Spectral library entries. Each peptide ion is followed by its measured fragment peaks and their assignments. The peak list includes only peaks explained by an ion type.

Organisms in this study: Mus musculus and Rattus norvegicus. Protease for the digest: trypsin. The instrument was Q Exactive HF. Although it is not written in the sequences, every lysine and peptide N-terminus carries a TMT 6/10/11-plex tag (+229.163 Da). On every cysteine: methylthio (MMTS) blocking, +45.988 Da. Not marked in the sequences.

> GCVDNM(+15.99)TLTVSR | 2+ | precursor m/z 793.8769
• 112.086  2 (immonium R-NH3)
• 158.091  3 (y1-NH3)
• 175.118  8 (y1)
• 230.169  16 (intact tag)
• 245.123  2 (y2-NH3)
• 287.189  3 (b1)
• 408.191  3 (a2)
• 436.184  5 (b2)
• 575.350  3 (y5)
• 650.279  11 (b4)
• 761.877  100 (precursor-CH4SO++)
• 764.320  3 (b5)
• 784.871  2 (precursor-H2O++)
Conf.: secure, 99%

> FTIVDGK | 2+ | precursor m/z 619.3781
• 120.080  10 (immonium F)
• 230.169  100 (intact tag)
• 349.242  11 (a1)
• 376.273  7 (y1)
• 377.236  15 (b1)
• 433.294  29 (y2)
• 450.288  7 (a2)
• 478.284  15 (b2)
• 548.320  6 (y3)
• 563.371  3 (a3)
• 591.365  6 (b3)
• 610.372  7 (precursor-H2O++)
• 647.388  7 (y4)
• 690.436  4 (b4)
• 760.469  4 (y5)
• 805.463  20 (b5)
• 861.523  8 (y6)
Conf.: secure, 99%

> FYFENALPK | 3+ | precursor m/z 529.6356
• 120.080  16 (immonium F)
• 136.075  2 (immonium Y)
• 226.081  5 (int. EN-H2O)
• 230.169  39 (intact tag)
• 237.166  13 (y2++)
• 244.091  3 (int. EN)
• 277.116  2 (int. FE)
• 349.241  12 (a1)
• 376.273  24 (y1)
• 377.236  26 (b1)
• 391.159  1 (int. FEN)
• 455.314  1 (y2-H2O)
• 473.326  100 (y2)
• 512.304  9 (a2)
• 540.299  31 (b2)
• 586.410  3 (y3)
• 659.372  7 (a3)
• 687.366  25 (b3)
• 788.415  4 (a4)
• 816.408  27 (b4)
• 902.456  3 (a5)
• 930.451  28 (b5)
• 973.494  5 (a6)
• 1001.488  20 (b6)
Conf.: secure, 99%